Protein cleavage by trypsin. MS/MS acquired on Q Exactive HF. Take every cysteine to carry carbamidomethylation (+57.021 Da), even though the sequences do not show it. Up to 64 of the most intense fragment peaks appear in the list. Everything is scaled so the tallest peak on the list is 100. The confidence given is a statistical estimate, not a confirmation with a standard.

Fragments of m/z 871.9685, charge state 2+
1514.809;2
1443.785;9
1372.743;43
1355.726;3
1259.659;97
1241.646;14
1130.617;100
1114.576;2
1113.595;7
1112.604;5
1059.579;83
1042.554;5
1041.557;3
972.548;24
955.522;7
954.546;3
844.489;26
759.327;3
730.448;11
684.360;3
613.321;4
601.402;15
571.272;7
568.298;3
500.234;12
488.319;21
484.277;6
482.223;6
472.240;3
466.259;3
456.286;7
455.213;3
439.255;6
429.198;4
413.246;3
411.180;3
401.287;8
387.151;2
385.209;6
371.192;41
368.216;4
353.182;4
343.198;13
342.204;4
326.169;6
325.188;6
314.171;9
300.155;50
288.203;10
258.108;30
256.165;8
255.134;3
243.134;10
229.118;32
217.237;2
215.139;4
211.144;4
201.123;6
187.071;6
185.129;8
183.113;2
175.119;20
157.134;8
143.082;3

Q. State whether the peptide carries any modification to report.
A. Negative.

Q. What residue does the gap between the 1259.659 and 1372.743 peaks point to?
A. Observed 113.084, residue mass 113.084, matched to leucine or isoleucine (L/I).

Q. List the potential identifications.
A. LDAALEASQNELSLIR (confidence 0.99)

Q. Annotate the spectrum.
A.
mz,ion
143.082,int(AA)
157.134,int(AL-CO)
175.119,y1
185.129,int(AL)
187.071,int(DA)
201.123,a2
215.139,int(LE-CO)
229.118,b2
243.134,int(LE)
256.165,int(AAL)
258.108,int(DAA)
288.203,y2
300.155,b3
314.171,int(ALE)
343.198,a4
353.182,b4-H2O
371.192,b4
385.209,int(AALE)
401.287,y3
484.277,b5
488.319,y4
601.402,y5
613.321,b6
684.360,b7
730.448,y6
844.489,y7
955.522,y8-NH3
972.548,y8
1042.554,y9-NH3
1059.579,y9
1112.604,y10-H2O
1113.595,y10-NH3
1130.617,y10
1241.646,y11-H2O
1259.659,y11
1355.726,y12-NH3
1372.743,y12
1443.785,y13
1514.809,y14

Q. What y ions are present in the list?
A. y1, y2, y3, y4, y5, y6, y7, y8, y9, y10, y11, y12, y13 and y14.

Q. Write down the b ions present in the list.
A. b2, b3, b4, b5, b6 and b7.

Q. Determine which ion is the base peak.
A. Identity of m/z 1130.617: y10 - the last 10 residues (ASQNELSLIR), charge 1+.

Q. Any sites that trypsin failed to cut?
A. No.